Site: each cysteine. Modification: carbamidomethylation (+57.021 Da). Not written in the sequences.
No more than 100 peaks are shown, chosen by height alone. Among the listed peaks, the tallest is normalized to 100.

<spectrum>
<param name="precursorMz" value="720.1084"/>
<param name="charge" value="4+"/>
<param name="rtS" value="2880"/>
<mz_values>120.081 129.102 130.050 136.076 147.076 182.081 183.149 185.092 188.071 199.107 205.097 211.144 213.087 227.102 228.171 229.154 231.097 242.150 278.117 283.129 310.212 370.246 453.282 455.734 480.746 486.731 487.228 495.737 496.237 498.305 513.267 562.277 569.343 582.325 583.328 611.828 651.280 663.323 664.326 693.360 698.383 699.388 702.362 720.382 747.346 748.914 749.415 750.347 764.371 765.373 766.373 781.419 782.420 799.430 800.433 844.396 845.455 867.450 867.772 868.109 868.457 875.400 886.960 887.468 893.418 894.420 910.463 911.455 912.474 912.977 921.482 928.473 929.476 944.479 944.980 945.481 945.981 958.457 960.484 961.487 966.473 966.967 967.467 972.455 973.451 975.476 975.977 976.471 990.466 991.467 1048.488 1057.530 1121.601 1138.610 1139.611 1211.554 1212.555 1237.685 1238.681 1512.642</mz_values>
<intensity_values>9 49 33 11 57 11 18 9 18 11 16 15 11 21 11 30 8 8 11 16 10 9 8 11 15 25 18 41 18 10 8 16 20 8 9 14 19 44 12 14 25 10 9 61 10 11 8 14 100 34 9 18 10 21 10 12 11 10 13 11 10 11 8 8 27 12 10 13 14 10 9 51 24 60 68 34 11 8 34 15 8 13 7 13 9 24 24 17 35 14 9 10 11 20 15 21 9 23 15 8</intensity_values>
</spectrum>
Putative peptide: KQLQAETEPIVKMFEDPETTRQMQ 99%
Chemical formula: C123H201N33O42S2; Monoisotopic mass: 2876.4048 Da; Precursor mass error: -0.1 ppm; Explained intensity: 71%; Bond coverage: 19 of 23; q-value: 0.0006; Protein: Eukaryotic translation initiation factor 3 subunit E (EIF3E, P60228); Residues: 82-105; Observed mass: 2876.404 Da
Fragment matches:
mz,ion
120.081,b2-H2O(2+)
130.050,y1-NH3
147.076,y1
183.149,internal PI-CO
185.092,internal DP-CO
199.107,internal EP-CO
211.144,internal PI
213.087,internal DP
227.102,internal EP
228.171,internal VK
231.097,internal ET
242.150,internal QL
278.117,y2
310.212,internal PIV
370.246,b3
455.734,b8-H2O(2+)
486.731,y8-H2O(2+)
495.737,y8(2+)
496.237,y8(2+) isotope
498.305,b4
513.267,b9(2+)
562.277,y4
569.343,b5
663.323,y5
664.326,y5 isotope
698.383,b6
699.388,b6 isotope
747.346,y6-NH3
748.914,b13(2+)
749.415,b13(2+) isotope
764.371,y6
765.373,y6 isotope
766.373,y6 2nd isotope
781.419,b7-H2O
782.420,b7-H2O isotope
799.430,b7
800.433,b7 isotope
867.450,b22(3+)
875.400,y7-H2O
886.960,b15(2+)
887.468,b15(2+) isotope
893.418,y7
894.420,y7 isotope
910.463,b8-H2O
911.455,b8-NH3
928.473,b8
929.476,b8 isotope
944.479,b16(2+)
944.980,b16(2+) isotope
945.481,b16(2+) 2nd isotope
945.981,b16(2+) 3rd isotope
966.473,y16-H2O(2+)
966.967,y16-NH3(2+)
967.467,y16-NH3(2+) isotope
972.455,y8-H2O
973.451,y8-H2O isotope
975.476,y16(2+)
975.977,y16(2+) isotope
976.471,y16(2+) 2nd isotope
990.466,y8
991.467,y8 isotope
1057.530,b18(2+)
1138.610,b10
1139.611,b10 isotope
1237.685,b11
1238.681,b11 isotope
1512.642,y12

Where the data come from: In terms of species, the sample is from Homo sapiens. Experimental condition: strain: HEK 293T; extract: chymotrypsin digest. Proteins were subjected to digestion with chymotrypsin. Fragmentation: HCD; instrument: Q Exactive.